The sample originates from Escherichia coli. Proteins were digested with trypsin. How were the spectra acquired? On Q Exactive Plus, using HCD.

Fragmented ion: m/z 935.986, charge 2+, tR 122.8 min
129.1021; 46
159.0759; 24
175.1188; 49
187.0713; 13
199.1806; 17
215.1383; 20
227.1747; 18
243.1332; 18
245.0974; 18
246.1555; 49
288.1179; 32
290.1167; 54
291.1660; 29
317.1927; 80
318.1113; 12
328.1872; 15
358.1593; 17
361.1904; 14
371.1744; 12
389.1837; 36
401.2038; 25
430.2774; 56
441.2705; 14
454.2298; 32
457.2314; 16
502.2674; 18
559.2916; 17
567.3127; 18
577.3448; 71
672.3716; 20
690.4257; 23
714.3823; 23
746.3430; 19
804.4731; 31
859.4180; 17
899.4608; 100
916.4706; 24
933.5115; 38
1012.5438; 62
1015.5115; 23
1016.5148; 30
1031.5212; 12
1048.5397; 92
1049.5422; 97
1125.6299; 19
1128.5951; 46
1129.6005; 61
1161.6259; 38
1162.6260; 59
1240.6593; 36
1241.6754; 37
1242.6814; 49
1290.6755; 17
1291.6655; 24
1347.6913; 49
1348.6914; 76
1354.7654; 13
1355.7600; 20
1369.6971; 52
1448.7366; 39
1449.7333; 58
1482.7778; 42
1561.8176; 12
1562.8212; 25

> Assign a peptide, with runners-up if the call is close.
1. SAMVLEDLIGQFLYGSK (confidence 0.99)

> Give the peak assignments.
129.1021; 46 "y1-H2O"
159.0759; 24 "b2"
175.1188; 49 "n/a"
187.0713; 13 "n/a"
199.1806; 17 "n/a"
215.1383; 20 "n/a"
227.1747; 18 "n/a"
243.1332; 18 "n/a"
245.0974; 18 "n/a"
246.1555; 49 "n/a"
288.1179; 32 "n/a"
290.1167; 54 "b3"
291.1660; 29 "y3"
317.1927; 80 "n/a"
318.1113; 12 "n/a"
328.1872; 15 "n/a"
358.1593; 17 "int(LED)"
361.1904; 14 "a4"
371.1744; 12 "b4-H2O"
389.1837; 36 "b4"
401.2038; 25 "n/a"
430.2774; 56 "n/a"
441.2705; 14 "n/a"
454.2298; 32 "y4"
457.2314; 16 "int(VLED)"
502.2674; 18 "b5"
559.2916; 17 "n/a"
567.3127; 18 "y5"
577.3448; 71 "n/a"
672.3716; 20 "n/a"
690.4257; 23 "n/a"
714.3823; 23 "y6"
746.3430; 19 "b7"
804.4731; 31 "n/a"
859.4180; 17 "b8"
899.4608; 100 "y8"
916.4706; 24 "n/a"
933.5115; 38 "n/a"
1012.5438; 62 "y9"
1015.5115; 23 "n/a"
1016.5148; 30 "n/a"
1031.5212; 12 "n/a"
1048.5397; 92 "n/a"
1049.5422; 97 "n/a"
1125.6299; 19 "y10"
1128.5951; 46 "n/a"
1129.6005; 61 "n/a"
1161.6259; 38 "n/a"
1162.6260; 59 "n/a"
1240.6593; 36 "y11"
1241.6754; 37 "n/a"
1242.6814; 49 "n/a"
1290.6755; 17 "n/a"
1291.6655; 24 "n/a"
1347.6913; 49 "n/a"
1348.6914; 76 "n/a"
1354.7654; 13 "n/a"
1355.7600; 20 "n/a"
1369.6971; 52 "y12"
1448.7366; 39 "n/a"
1449.7333; 58 "n/a"
1482.7778; 42 "y13"
1561.8176; 12 "n/a"
1562.8212; 25 "n/a"
Apparently also in the isolation window: LKDMALEDVLIITGELDENLFLAAR, 3+, precursor 934.84. Ions: y1 175.12, y2 246.16, y3 317.19, y4 430.28, b5 559.29, y5 577.34, b6 672.37, y6 690.43, y7 804.47, y8 933.51, b9 1015.51, y9 1048.54, b10 1128.60, y10 1161.63, b11 1241.68, y12 1347.69, b12 1354.77, y13 1448.74, y14 1561.82